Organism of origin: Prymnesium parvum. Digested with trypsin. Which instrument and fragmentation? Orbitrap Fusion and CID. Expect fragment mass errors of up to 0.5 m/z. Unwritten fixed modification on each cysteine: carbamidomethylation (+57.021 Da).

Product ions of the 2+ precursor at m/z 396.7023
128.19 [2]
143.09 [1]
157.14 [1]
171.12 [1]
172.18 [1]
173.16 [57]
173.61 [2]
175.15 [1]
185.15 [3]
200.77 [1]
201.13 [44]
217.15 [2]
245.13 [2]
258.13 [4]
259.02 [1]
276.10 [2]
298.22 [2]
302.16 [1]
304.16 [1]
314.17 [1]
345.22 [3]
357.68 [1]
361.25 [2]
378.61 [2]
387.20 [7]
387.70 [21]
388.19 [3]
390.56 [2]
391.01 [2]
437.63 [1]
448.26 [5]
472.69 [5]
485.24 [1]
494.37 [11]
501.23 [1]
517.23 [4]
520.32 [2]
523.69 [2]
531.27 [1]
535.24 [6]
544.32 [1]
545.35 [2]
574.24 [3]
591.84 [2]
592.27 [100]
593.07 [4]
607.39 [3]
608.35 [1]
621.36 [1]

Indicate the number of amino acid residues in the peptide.
Residue count: 7.

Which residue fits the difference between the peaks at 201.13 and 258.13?
The interval measures 57.00 and matches glycine (G), residue mass 57.02.

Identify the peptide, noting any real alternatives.
SLGSSWR
Chance of being right: 99%

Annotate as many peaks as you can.
448.26 (y3), 535.24 (y4), 592.27 (y5), 201.13 (b2), 258.13 (b3), 345.22 (b4), 517.23 (y4-H2O), 574.24 (y5-H2O), 173.16 (a2), 387.70 (precursor-H2O^2), 593.07 (y5+i)

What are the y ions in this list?
y3, y4 and y5.

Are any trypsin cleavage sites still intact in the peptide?
Missed sites: 0.

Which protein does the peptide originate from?
cGMP-dependent protein kinase (AB1Y20_012674, A0AB34ILH4), residues 766 to 772; number of other genes with the same peptide: 1.

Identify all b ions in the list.
b2, b3 and b4.